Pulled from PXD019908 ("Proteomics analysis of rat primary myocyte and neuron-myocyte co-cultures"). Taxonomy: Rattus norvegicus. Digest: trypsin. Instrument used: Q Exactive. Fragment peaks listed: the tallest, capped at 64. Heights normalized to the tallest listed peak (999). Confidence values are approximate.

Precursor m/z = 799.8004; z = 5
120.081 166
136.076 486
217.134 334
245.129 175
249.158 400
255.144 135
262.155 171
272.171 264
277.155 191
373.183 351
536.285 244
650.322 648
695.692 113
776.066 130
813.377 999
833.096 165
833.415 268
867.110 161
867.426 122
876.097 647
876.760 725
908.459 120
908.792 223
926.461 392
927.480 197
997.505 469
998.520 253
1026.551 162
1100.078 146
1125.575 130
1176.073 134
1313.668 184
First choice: IYSLSSNKPQRPVFSHENIQGGGEPFQALYNYTPR
Match probability: 90%
Molecular formula: C180H268N50O54; Theoretical neutral mass: 3993.9762 Da; Backbone bonds with an ion: 13 of 34; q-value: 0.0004; Source protein: Sorbin and SH3 domain-containing protein 2 (Sorbs2, O35413); Residues: 1117-1151; Taxon: Rattus norvegicus; Residues whose order the peaks leave open: I1-Y2, S3-N18, I19-Q20, Y32-T33, P34-R35
Peak annotations: 120.08 F immonium, 136.08 Y immonium, 217.13 int(PF-CO), 245.13 int(PF), 249.16 a2, 255.14 y2-NH3, 272.17 y2, 277.16 b2, 536.29 y4, 650.32 y5, 695.69 b18(3+), 776.07 b20(3+), 813.38 y6, 833.10 b23(3+), 876.10 b24(3+), 908.46 b25(3+), 908.79 b25(3+) isotope, 926.46 y7, 997.51 y8, 1125.58 y9, 1313.67 b24(2+)